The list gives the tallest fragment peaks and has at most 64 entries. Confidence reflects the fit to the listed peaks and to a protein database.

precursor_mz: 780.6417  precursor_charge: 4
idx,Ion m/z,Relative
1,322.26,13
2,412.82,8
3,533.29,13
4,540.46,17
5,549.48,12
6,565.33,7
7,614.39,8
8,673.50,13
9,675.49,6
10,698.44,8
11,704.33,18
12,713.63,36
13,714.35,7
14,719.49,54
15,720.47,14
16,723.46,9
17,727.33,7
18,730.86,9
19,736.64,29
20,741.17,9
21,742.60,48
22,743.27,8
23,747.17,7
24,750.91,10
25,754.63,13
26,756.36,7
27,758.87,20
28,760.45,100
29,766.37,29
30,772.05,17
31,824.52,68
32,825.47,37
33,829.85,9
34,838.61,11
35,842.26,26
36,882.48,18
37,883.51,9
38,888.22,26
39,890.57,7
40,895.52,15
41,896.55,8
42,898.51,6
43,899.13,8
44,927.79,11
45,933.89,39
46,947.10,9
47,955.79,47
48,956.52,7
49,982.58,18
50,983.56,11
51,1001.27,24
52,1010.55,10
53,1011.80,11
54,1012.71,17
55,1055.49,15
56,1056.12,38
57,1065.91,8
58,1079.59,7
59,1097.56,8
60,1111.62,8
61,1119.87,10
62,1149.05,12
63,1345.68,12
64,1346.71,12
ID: (+229.16)-SSEWYQSLNLTHVPEHSAPIYEFR (99%)
Modifications: a TMT 6/10/11-plex tag on the N-terminus; Elemental formula: C140[13C]4H208N35[15N]O42; Calculated mass: 3118.5351 Da; Mass error: +0.8 ppm; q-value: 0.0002; From protein: Glucose-induced degradation protein 4 homolog (GID4, Q8IVV7); Position in protein: 277-300; Organism: Homo sapiens; Observed mass: 3118.538 Da
Annotated peaks: 322.26: y(2); 412.82: y(6)++; 533.29: b(3); 549.48: b(7)++; 614.39: y(4); 673.50: y(11)++; 704.33: y(18)+++; 713.63: b(16)+++; 719.49: b(4); 720.47: b(4) 13C; 727.33: y(5); 742.60: b(17)+++; 766.37: b(18)+++; 824.52: y(6); 825.47: y(6) 13C; 838.61: b(12)++; 842.26: y(14)++; 882.48: b(5); 883.51: b(5) 13C; 888.22: b(13)++; 895.52: y(7); 896.55: y(7) 13C; 898.51: y(15)++; 933.89: b(22)+++; 955.79: y(16)++; 982.58: y(8); 983.56: y(8) 13C; 1001.27: b(15)++; 1010.55: b(6); 1055.49: y(18)++; 1079.59: b(7)-H2O; 1097.56: b(7); 1119.87: y(19)++; 1149.05: b(18)++; 1345.68: y(11); 1346.71: y(11) 13C

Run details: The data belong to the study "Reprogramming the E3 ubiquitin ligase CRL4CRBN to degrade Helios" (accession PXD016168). Species: Homo sapiens. Recorded for this sample: run type: fraction series; strain: Jurkat; material: cells; health: T-cell acute lymphoblastic leukemia cell line; time: 4 hours; tmt channels: vehicle (DMSO) x3, ALV1 1 µM, ALV2 1 µM; fraction: 15. The sample was digested using trypsin. Instrument: Orbitrap Fusion Lumos; fragmentation: CID. Fragment masses are of low resolution, good to about 0.5 m/z.